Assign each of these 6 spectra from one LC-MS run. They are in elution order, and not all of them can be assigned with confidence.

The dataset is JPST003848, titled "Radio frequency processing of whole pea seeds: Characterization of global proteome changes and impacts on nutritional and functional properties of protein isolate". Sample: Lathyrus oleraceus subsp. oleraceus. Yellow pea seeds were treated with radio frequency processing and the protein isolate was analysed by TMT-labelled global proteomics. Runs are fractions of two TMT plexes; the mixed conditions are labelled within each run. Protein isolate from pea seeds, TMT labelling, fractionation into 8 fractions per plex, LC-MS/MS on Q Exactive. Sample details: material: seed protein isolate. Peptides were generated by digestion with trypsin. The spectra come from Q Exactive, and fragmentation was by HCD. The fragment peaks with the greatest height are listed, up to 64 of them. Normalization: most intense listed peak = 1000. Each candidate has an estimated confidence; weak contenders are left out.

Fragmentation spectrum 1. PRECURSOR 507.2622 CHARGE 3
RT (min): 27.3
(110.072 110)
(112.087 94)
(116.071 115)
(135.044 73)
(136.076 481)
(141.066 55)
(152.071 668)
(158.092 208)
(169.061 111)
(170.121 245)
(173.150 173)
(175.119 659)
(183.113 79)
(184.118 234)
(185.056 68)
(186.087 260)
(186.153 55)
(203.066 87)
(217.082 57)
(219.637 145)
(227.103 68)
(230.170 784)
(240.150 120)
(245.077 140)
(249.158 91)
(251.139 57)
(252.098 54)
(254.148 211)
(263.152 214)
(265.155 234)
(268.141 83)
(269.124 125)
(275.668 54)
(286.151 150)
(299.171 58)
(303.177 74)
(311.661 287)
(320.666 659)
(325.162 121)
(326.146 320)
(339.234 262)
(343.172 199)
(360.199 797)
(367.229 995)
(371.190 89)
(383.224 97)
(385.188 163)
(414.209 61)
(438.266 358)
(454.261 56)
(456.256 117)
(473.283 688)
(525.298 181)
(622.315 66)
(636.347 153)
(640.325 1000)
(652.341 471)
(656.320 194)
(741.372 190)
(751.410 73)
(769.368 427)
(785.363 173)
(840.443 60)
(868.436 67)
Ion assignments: none made
Best hit: not identified

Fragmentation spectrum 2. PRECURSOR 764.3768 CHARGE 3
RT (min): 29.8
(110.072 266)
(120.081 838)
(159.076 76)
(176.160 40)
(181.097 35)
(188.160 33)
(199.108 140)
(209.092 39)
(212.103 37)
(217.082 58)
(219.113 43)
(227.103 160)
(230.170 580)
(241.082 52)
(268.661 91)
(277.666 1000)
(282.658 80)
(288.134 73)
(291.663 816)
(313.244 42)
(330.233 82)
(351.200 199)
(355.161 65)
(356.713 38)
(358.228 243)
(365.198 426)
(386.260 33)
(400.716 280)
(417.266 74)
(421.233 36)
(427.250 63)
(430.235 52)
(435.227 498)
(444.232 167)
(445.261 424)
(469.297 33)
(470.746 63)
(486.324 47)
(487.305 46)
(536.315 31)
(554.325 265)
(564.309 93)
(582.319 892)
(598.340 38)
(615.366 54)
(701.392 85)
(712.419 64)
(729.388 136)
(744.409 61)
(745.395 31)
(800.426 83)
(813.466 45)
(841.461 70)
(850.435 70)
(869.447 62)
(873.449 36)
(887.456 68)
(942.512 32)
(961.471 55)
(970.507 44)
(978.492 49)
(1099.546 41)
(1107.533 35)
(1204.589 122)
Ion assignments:
y(5)	850.435
y(6) +Q	978.492
y(7) +E	1107.533
y(8) +P	1204.589
b(1) +[+229.1629]-Q	358.228
b(2) +S	445.261
b(3) +H	582.319
b(3)^2+	291.663
b(4) +F	729.388
b(4)^2+	365.198
b(5) +A	800.426
b(5)^2+	400.716
b(6) +S	887.456
b(6)^2+	444.232
y(2)-18	217.082
y(6)-17	961.471
b(2)-18	427.250
b(3)-18	564.309
b(3)-18^2+	282.658
b(6)-18	869.447
b(6)-18^2+	435.227
b(7)-18^2+	470.746
a(1)	330.233
a(2)	417.266
a(3)	554.325
a(4)	701.392
AS internal	159.076
EP-28 internal	199.108
EP-18 internal	209.092
FA internal	219.113
EP internal	227.103
PEQ internal	355.161
K[+229.1629]E-18 internal	469.297
QK[+229.1629] internal	486.324
K[+229.1629]E internal	487.305
EQK[+229.1629] internal	615.366
PEQK[+229.1629] internal	712.419
EQK[+229.1629]E internal	744.409
K[+229.1629]EEE internal	745.395
PEQK[+229.1629]E internal	841.461
PEQK[+229.1629]EE internal	970.507
immonium H	110.072
immonium F	120.081
tag ion	230.170
Best hit: [+229.1629]-QSHFASAEPEQK[+229.1629]EEES
Match confidence: 99%
Share of listed intensity explained: 80% | Cleavages seen: 10 of 15 | Residues the ladder does not order: A7-E8, K12-S16

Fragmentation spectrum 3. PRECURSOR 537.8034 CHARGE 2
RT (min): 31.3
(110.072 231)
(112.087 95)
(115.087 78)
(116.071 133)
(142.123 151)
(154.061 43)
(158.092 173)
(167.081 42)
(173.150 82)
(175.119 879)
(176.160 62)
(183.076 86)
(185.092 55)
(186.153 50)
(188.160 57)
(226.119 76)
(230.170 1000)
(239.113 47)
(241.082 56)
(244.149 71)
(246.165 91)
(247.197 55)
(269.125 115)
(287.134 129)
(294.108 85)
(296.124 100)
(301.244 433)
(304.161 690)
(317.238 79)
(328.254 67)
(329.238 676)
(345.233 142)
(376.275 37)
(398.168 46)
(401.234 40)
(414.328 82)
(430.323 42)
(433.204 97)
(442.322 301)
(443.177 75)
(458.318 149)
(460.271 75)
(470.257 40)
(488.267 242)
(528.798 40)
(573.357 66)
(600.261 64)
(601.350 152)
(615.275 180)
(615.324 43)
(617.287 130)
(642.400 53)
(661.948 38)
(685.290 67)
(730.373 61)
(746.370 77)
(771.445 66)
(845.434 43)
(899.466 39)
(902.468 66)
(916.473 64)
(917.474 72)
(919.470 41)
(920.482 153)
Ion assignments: none made
Best hit: unknown

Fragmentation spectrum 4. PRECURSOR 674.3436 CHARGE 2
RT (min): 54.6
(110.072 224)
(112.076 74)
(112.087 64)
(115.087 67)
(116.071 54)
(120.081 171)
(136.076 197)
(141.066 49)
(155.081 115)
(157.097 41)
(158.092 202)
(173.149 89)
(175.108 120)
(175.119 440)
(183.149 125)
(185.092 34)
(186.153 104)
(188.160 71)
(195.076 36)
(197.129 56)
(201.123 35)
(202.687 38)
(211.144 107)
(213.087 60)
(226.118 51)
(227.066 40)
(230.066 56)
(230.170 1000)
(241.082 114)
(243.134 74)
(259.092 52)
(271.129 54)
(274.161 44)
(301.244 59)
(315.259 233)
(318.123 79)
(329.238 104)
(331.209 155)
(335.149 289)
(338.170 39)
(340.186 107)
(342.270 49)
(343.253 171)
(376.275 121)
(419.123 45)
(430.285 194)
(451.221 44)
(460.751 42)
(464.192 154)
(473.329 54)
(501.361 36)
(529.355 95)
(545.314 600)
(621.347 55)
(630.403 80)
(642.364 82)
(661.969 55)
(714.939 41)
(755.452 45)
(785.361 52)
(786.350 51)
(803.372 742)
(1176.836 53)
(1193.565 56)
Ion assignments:
y(1) +R	175.119
y(3) +GC	335.149
y(4) +E	464.192
y(7) +PLE	803.372
b(1) +[+229.1629]-I	343.253
b(2) +S	430.285
b(3) +D	545.314
b(4) +P	642.364
b(5) +L	755.452
y(1)-17	158.092
y(3)-17	318.123
y(7)-18	785.361
y(7)-17	786.350
a(1)	315.259
PL-28 internal	183.149
DP-28 internal	185.092
PL internal	211.144
DP internal	213.087
EE-18 internal	241.082
LE internal	243.134
EE internal	259.092
PLE internal	340.186
EEGC internal	419.123
immonium R-17	112.087
tag ion	230.170
Best hit: [+229.1629]-ISDPLEEGCR
Match confidence: 90%

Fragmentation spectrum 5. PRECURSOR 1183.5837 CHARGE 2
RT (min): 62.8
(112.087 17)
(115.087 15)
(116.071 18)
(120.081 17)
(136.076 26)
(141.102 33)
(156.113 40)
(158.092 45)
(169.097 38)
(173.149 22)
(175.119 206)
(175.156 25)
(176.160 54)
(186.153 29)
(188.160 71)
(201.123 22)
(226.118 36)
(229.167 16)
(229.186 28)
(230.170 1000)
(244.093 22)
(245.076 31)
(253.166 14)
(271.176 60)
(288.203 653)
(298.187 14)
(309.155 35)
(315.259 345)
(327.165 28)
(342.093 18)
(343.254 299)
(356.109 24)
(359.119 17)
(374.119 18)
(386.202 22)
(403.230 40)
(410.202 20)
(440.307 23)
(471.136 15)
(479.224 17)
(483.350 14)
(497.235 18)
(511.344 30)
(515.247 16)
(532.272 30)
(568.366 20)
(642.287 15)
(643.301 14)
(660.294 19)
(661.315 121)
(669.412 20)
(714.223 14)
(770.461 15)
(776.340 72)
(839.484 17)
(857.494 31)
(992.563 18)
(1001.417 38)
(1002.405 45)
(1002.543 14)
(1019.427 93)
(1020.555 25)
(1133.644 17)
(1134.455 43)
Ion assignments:
y(1) +R	175.119
y(2) +L	288.203
y(3) +D	403.230
y(4) +E	532.272
y(5) +E	661.315
y(6) +D	776.340
y(8) +QD	1019.427
y(9) +N[+0.9840]	1134.455
b(1) +[+229.1629]-I	343.254
b(2) +P	440.307
b(3) +A	511.344
b(4) +G	568.366
b(5) +T	669.412
b(6) +T	770.461
b(7) +S	857.494
b(8) +Y	1020.555
b(9) +L	1133.644
y(1)-17	158.092
y(2)-17	271.176
y(3)-17	386.202
y(4)-17	515.247
y(5)-18	643.301
y(8)-18	1001.417
y(8)-17	1002.405
b(7)-18	839.484
b(8)-18	1002.543
a(1)	315.259
a(3)	483.350
a(8)	992.563
PA-28 internal	141.102
PA internal	169.097
PAG internal	226.118
N[+0.9840]Q internal	244.093
DE internal	245.076
PAGT internal	327.165
DEE-18 internal	356.109
N[+0.9840]QD internal	359.119
DEE internal	374.119
immonium R-17	112.087
immonium Y	136.076
tag ion	230.170
Best hit: [+229.1629]-IPAGTTSYLVN[+0.9840]QDDEEDLR
Match confidence: 50%
Competing matches: [+229.1629]-LPAGTTSYLVN[+0.9840]QDDEEDLR 50%
The sequence fits with Ile and with Leu.

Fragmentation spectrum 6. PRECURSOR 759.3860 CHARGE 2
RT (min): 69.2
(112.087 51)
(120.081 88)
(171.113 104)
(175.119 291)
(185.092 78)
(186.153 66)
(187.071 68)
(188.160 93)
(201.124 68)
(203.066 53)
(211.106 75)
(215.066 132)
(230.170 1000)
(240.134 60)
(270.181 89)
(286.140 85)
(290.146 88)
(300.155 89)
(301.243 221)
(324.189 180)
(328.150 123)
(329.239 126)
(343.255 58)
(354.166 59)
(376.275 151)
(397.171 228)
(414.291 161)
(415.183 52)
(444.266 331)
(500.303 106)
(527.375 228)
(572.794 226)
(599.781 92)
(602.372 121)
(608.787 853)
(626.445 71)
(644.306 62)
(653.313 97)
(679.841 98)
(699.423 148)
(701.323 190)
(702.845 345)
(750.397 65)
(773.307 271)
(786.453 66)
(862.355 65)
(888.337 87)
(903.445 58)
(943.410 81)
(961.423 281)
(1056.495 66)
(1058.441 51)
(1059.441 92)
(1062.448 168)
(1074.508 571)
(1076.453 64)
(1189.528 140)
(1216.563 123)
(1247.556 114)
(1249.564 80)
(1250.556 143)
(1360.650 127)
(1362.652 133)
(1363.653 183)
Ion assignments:
y(8)	903.445
y(10) +GN	1074.508
y(11) +D	1189.528
b(1) +[+229.1629]-V	329.239
b(2) +D	444.266
b(9)	1216.563
y(10)-18	1056.495
a(1)	301.243
tag ion	230.170
Best hit: [+229.1629]-VDGNYITSDAVI with a sodium ion in place of a proton (+21.982 Da); the site is not settled
Match confidence: 40%